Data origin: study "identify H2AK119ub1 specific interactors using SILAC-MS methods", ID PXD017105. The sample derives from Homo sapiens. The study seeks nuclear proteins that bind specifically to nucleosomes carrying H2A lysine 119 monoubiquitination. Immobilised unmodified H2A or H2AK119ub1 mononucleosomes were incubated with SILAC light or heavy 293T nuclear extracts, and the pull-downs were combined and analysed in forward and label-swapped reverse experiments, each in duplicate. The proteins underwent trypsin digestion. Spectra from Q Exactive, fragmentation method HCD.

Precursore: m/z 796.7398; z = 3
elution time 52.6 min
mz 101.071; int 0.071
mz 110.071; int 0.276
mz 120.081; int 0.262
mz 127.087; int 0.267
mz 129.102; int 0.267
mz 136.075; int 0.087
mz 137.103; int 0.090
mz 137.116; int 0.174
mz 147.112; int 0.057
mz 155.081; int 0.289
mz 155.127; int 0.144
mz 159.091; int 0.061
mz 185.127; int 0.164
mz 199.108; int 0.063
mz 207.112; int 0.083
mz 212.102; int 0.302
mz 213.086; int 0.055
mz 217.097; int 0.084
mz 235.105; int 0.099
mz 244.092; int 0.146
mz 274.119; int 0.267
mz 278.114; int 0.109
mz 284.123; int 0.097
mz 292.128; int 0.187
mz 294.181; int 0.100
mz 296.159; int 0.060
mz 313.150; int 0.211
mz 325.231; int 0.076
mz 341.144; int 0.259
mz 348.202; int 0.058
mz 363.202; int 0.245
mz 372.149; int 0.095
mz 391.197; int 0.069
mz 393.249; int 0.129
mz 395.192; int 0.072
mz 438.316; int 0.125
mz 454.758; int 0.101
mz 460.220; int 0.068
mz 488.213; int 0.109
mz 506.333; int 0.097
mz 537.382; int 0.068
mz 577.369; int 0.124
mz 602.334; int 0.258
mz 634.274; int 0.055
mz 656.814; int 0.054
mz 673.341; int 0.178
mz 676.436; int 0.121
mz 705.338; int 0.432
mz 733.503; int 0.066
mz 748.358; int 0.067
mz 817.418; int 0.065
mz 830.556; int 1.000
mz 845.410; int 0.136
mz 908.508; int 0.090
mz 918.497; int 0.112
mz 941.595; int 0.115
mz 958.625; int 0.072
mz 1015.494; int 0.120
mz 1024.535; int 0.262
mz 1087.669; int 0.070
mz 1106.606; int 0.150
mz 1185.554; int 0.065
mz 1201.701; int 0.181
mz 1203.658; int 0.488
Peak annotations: 1203.658 = y11, 212.102 = b3, 155.081 = b2, 110.071 = imm H, 127.087 = a2, 1024.535 = y19++, 341.144 = b4, 602.334 = y11++, 313.150 = a4, 185.127 = y1, 1106.606 = y10, 918.497 = y17++, 454.758 = y8++, 284.123 = int PGE, 908.508 = y8, 1185.554 = b12, 296.159 = int PTP, 348.202 = int PLH
Peptide: GPGEPDSPTPLHPPTPPILSTDR(+10)
Match probability: 90%
Other contenders: none found
Modifications: a heavy SILAC label on R23; Elemental formula: C99[13C]6H164N24[15N]4O35; Calculated monoisotopic mass: 2387.1997 Da; Precursor error: -0.9 ppm; Cleavages seen: 8 of 22; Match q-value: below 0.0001; Measured neutral mass: 2387.198 Da; Residues the ladder does not order: G1-P2, P5-D6, S7-H12, P14-T15, P16-D22